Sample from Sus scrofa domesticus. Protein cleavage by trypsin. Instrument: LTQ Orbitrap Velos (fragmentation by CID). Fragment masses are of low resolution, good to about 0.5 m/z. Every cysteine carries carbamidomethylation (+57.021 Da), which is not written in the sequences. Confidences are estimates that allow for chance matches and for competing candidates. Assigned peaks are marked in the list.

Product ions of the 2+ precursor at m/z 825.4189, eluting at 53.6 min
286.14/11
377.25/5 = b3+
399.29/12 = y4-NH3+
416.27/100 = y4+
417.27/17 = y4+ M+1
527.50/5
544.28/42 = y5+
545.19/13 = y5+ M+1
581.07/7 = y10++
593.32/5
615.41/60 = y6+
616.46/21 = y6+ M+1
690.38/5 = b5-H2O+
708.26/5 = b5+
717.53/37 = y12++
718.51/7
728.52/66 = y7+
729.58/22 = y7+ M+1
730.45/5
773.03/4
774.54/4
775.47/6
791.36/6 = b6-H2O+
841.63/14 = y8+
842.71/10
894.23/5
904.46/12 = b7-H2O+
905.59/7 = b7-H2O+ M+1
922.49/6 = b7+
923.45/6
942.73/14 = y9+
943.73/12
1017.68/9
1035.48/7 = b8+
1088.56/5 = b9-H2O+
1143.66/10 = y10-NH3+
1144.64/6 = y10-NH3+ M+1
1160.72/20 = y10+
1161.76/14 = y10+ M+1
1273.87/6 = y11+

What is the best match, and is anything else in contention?
  TDCIW[Dioxidation]TILAKPGSR [0.90]

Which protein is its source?
Carbohydrate-binding protein AQN-1 (P26322), residues 28 to 41 (other genes whose proteins hold it: 4).

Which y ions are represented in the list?
y4, y5, y6, y7, y8, y9, y10, y11 and y12.